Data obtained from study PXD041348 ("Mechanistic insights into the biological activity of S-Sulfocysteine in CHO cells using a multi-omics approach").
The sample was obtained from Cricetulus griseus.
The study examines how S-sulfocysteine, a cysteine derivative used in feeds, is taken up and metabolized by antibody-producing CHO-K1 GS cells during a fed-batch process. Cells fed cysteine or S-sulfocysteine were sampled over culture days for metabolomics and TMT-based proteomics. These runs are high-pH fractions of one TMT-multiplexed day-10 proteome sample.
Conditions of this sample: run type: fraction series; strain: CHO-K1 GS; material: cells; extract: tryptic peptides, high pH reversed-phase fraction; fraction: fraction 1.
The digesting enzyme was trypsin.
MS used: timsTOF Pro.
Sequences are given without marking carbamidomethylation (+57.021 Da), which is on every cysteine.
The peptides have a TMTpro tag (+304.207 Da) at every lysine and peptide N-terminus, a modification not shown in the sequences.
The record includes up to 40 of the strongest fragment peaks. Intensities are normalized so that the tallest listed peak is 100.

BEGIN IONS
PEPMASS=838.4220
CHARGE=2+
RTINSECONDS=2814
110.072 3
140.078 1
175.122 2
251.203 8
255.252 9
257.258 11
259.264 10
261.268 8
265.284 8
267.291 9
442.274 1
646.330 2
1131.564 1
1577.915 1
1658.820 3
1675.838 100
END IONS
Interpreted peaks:
y1	175.12
y5	646.33
b1	442.27
b8	1131.56
precursor	1675.84
H immonium	110.07
Suggested sequence: HTAETADTLCPR
Confidence: fairly high
PTMs: only the fixed ones
Error: -1.5 ppm
Explained intensity: 61%
Bond coverage: 4 of 11
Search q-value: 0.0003
Observed mass: 1674.829 Da
Residues whose order the peaks leave open: T2-D7, L9-P11